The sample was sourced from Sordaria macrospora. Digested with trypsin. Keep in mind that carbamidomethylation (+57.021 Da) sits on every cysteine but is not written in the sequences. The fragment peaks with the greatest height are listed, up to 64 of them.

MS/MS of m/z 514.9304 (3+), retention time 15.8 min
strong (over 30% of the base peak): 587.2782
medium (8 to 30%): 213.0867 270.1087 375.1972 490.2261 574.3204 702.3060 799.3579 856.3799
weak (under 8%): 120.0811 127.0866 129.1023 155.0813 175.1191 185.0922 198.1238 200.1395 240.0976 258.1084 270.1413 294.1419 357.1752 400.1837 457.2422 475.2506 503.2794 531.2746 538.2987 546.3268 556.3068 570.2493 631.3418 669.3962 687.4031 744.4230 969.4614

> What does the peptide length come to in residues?
15 residues.

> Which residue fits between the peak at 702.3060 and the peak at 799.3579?
The separation is 97.0519, consistent with proline (P) at residue mass 97.0528.

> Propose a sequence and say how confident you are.
AKSSTVIGPDPDAER
Confidence: 99%

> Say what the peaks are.
GP-CO internal at 127.09, GP internal at 155.08, y1 at 175.12, PD-CO internal at 185.09, b2 at 200.14, PD internal at 213.09, GPD internal at 270.11, b3-NH3 at 270.14, y5^2 at 294.14, b4-NH3 at 357.18, y3 at 375.20, y7^2 at 400.18, b5-H2O at 457.24, b5 at 475.25, y4 at 490.23, a6 at 546.33, b6-H2O at 556.31, y5-NH3 at 570.25, b6 at 574.32, y5 at 587.28, b7-H2O at 669.40, b7 at 687.40, y6 at 702.31, b8 at 744.42, y7 at 799.36, y8 at 856.38, y9 at 969.46

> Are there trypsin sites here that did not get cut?
Uncut after K2; total 1.

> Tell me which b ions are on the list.
b2, b5, b6, b7 and b8.

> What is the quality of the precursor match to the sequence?
Theory gives m/z 514.9301; the error is then +0.5 ppm.